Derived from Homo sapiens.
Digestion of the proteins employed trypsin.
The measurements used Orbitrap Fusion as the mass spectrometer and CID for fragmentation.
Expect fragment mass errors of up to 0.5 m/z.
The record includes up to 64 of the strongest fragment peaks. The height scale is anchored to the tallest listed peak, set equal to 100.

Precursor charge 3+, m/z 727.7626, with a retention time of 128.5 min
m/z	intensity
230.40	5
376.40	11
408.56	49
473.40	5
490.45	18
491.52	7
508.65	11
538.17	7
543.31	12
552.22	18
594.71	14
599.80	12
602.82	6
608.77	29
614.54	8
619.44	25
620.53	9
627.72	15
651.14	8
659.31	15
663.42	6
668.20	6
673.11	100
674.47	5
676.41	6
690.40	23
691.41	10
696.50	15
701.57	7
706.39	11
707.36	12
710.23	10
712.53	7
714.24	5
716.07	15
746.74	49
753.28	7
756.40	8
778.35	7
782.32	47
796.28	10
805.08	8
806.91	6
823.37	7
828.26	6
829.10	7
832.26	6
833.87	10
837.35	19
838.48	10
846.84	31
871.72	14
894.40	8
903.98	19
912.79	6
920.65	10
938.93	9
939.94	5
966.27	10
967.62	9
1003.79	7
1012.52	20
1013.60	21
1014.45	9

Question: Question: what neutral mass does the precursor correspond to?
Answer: 2180.266 Da, the result of (m/z minus 1.00728) times 3.

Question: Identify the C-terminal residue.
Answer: Residue: lysine (K).

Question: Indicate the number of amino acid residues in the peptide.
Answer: Peptide length = 13 residues.

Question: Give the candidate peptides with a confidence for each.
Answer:
1. [+229.1629]-LK[+229.1629]DISSLEFAENK[+229.1629] | 0.99

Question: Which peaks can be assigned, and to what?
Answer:
376.40  y1
408.56  b3 2+
473.40  y2-NH3
490.45  y2
491.52  y2 M+1
508.65  b5 2+
552.22  b6 2+
608.77  b7 2+
619.44  y3
620.53  y3 M+1
627.72  y9 2+
673.11  b8 2+
690.40  y4
691.41  y4 M+1
746.74  b9 2+
782.32  b10 2+
846.84  b11 2+
903.98  b12 2+

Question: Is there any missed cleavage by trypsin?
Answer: 1, namely after K2.